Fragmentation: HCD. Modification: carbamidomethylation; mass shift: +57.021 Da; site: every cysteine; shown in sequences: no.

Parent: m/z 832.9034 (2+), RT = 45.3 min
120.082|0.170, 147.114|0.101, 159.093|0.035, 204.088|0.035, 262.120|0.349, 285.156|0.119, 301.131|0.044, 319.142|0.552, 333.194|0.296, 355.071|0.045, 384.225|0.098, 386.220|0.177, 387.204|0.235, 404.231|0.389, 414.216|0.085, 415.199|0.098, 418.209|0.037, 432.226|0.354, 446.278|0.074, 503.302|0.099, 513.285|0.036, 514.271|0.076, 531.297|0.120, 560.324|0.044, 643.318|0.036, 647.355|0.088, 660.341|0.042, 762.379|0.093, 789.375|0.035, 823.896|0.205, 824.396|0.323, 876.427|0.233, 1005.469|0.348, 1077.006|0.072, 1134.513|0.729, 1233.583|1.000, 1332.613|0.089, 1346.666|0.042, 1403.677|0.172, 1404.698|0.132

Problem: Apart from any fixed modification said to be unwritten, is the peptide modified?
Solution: No, none to report.

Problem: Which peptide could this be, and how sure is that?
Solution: FNGIVEENDSNIWK (0.98)

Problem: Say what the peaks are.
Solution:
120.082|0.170 imm(F), 147.114|0.101 y(1), 159.093|0.035 imm(W), 204.088|0.035 n/a, 262.120|0.349 b(2), 285.156|0.119 NGI internal, 301.131|0.044 b(3)-18, 319.142|0.552 b(3), 333.194|0.296 y(2), 355.071|0.045 n/a, 384.225|0.098 NGIV internal, 386.220|0.177 n/a, 387.204|0.235 n/a, 404.231|0.389 a(4), 414.216|0.085 b(4)-18, 415.199|0.098 b(4)-17, 418.209|0.037 n/a, 432.226|0.354 b(4), 446.278|0.074 y(3), 503.302|0.099 a(5), 513.285|0.036 b(5)-18, 514.271|0.076 b(5)-17, 531.297|0.120 b(5), 560.324|0.044 y(4), 643.318|0.036 b(6)-17, 647.355|0.088 y(5), 660.341|0.042 b(6), 762.379|0.093 y(6), 789.375|0.035 b(7), 823.896|0.205 prec-18^2+, 824.396|0.323 prec-17^2+, 876.427|0.233 y(7), 1005.469|0.348 y(8), 1077.006|0.072 n/a, 1134.513|0.729 y(9), 1233.583|1.000 y(10), 1332.613|0.089 b(12), 1346.666|0.042 y(11), 1403.677|0.172 y(12), 1404.698|0.132 n/a

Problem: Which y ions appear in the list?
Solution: y1, y2, y3, y4, y5, y6, y7, y8, y9, y10, y11 and y12.

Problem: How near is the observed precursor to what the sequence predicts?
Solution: From the calculated m/z, 832.8994, an error of +4.8 ppm follows.

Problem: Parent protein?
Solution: Transmembrane protein 182 (TMEM182, Q6ZP80), residues 61 to 74.

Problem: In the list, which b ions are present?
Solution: b2, b3, b4, b5, b6, b7 and b12.